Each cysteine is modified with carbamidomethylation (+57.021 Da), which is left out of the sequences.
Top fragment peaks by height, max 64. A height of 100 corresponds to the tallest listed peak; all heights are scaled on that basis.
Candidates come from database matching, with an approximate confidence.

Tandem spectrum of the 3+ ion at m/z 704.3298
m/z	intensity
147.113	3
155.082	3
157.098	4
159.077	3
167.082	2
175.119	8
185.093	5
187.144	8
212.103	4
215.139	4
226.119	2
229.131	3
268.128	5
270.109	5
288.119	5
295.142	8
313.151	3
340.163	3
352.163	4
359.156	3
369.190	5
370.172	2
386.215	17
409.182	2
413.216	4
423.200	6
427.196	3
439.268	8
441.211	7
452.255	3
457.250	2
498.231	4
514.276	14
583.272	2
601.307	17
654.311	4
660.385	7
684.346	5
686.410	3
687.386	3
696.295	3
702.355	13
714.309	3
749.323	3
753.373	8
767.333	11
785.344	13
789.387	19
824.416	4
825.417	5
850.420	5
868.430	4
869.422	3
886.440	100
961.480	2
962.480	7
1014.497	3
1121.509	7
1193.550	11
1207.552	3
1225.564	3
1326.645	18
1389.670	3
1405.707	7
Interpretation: ASEASGGPGAPGGTGAPSTSGAPGGR
Probability correct: 0.99
Modified residues: none
Chemical formula: C84H135N29O35
Monoisotopic mass: 2109.9675 Da
Precursor mass error: +0.0 ppm
Cleavages seen: 14 of 25
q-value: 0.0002
Protein match: Sec-independent protein translocase protein TatA (tatA, A0ABY3Z2S7)
Taxon: Streptomyces rimosus
Precursor neutral mass: 2109.968 Da
Residues the ladder does not order: A1-S2, S5-G9, P11-T14, G15-A16, P23-G25
Fragment annotation:
886.440  y10
789.387  y9
1326.645  y16
386.215  y4
601.307  y7
514.276  y6
785.344  b10
702.355  y8
767.333  b10-H2O
175.119  y1
441.211  internal PGGTGA
369.190  y4-NH3
288.119  b3
270.109  b3-H2O
185.093  internal PS
684.346  y8-H2O
868.430  y10-H2O
212.103  internal GGP
157.098  internal PS-CO
1014.497  y12
313.151  internal PGGT
696.295  b9-H2O
159.077  b2
869.422  y10-NH3
714.309  b9
229.131  y5++
155.082  internal GP
359.156  b4
167.082  internal PS-H2O
457.250  y5
226.119  internal PGA
370.172  internal PGGTG

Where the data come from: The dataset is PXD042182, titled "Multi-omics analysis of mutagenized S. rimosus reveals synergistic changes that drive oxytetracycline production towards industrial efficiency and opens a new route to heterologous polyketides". Taxon: Streptomyces rimosus subsp. rimosus. Sample conditions: material: cells. The proteins had been digested by trypsin. MS instrument: Q Exactive HF. The peak lists were processed by MaxQuant, which moves fragments of known charge to their 1+ m/z.